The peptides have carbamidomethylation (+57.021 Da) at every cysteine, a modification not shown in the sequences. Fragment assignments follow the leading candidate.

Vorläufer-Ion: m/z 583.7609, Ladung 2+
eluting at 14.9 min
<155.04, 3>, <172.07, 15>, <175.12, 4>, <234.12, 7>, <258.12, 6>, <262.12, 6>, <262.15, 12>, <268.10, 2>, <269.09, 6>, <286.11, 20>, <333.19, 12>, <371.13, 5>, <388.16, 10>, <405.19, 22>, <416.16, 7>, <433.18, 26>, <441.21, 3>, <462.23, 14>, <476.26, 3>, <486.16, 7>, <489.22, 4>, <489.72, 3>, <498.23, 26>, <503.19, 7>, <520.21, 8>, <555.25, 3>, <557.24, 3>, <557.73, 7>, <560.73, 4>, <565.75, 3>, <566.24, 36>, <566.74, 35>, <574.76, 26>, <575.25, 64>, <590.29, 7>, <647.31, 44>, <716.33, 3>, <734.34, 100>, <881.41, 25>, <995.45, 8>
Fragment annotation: 155.04 b2-NH3; 172.07 b2; 175.12 y1; 234.12 int NF-CO; 258.12 a3; 262.12 int NF; 262.15 y2; 268.10 b3-H2O; 269.09 b3-NH3; 286.11 b3; 333.19 y3; 405.19 a4; 416.16 b4-NH3; 433.18 b4; 441.21 y8^2; 462.23 y4; 489.22 y9-H2O^2; 489.72 y9-NH3^2; 498.23 y9^2; 503.19 b5-NH3; 520.21 b5; 555.25 y10^2; 574.76 p-H2O^2; 575.25 p-NH3^2; 590.29 y5; 647.31 y6; 716.33 y7-H2O; 734.34 y7; 881.41 y8; 995.45 y9
Proposed peptide: GNNFSGQEASR, 99%
Molecular formula: C46H71N17O19 | Theoretical neutral mass: 1165.5112 Da | Bond coverage: 10 of 10 | Order not fixed by the main ion series: none

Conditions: Sample conditions: run type: standard. Fragmented using HCD. Material: synthetic peptides.